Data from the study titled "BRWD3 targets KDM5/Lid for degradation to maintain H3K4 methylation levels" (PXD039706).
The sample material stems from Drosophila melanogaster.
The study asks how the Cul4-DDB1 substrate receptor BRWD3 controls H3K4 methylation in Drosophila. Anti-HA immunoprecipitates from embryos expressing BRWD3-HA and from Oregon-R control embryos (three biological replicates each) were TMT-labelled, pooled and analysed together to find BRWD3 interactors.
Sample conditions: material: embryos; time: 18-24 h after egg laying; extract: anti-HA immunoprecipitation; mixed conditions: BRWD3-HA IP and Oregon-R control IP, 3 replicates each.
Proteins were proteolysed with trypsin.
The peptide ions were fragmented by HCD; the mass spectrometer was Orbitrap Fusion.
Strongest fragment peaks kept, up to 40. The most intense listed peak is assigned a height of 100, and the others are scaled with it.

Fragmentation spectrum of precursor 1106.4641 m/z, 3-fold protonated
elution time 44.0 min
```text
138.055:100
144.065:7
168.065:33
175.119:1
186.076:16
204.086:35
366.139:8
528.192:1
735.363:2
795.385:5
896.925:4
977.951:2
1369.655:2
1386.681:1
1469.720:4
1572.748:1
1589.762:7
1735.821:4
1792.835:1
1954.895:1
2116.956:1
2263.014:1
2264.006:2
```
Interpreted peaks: nothing assigned
Best hit: unidentified